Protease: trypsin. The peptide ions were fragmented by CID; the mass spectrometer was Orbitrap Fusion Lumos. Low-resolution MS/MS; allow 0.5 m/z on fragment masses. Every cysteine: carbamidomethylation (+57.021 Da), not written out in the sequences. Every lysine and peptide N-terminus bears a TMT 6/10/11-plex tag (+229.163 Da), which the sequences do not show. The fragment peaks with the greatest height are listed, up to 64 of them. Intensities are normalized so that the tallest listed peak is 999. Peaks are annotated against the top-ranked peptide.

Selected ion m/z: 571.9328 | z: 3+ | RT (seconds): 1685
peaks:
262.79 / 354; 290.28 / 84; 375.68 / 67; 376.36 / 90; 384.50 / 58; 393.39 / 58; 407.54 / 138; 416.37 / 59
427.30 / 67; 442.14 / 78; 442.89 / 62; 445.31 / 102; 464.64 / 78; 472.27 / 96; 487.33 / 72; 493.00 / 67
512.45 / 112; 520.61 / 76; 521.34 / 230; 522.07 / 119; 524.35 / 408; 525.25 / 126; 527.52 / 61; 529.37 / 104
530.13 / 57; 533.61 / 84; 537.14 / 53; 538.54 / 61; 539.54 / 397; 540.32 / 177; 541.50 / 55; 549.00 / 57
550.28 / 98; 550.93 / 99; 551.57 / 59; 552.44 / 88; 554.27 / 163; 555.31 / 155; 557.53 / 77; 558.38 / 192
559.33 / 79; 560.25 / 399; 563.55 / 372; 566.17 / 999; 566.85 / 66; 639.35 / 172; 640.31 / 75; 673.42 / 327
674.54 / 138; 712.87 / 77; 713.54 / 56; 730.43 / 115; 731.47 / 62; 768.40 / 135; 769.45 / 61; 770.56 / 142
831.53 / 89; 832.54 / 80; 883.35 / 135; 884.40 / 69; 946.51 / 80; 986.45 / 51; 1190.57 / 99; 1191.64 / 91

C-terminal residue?
Arginine (R).

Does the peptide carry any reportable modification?
No, there is none to report.

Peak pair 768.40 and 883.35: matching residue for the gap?
gap=114.95; residue=aspartate (D); residue mass=115.03

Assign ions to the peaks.
290.28 -> y2 +DR, 524.35 -> y4 +PH, 262.79 -> y4++, 639.35 -> y5 +D, 768.40 -> y6 +E, 883.35 -> y7 +D, 442.14 -> y7++, 493.00 -> y8++ +T, 521.34 -> y9++ +G, 472.27 -> y13+++, 445.31 -> b3 +AGS, 558.38 -> b4 +I, 673.42 -> b5 +D, 730.43 -> b6 +G, 831.53 -> b7 +T, 416.37 -> b7++, 946.51 -> b8 +D, 538.54 -> b9++ +E, 1190.57 -> b10 +D, 712.87 -> b12++ +PH, 770.56 -> b13++ +D, 512.45 -> y9-H2O++, 407.54 -> b7-H2O++, 529.37 -> b9-H2O++, 566.17 -> precursor-H2O+++, 525.25 -> y4 isotope, 559.33 -> b4 isotope, 640.31 -> y5 isotope, 674.54 -> b5 isotope, 731.47 -> b6 isotope, 769.45 -> y6 isotope, 884.40 -> y7 isotope, 1191.64 -> b10 isotope

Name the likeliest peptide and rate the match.
AGSIDGTDEDPHDR
Estimated probability: 0.99

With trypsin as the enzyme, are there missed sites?
None.

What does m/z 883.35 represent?
The signal at m/z 883.35 corresponds to y7, namely the last 7 residues (DEDPHDR), charge 1+.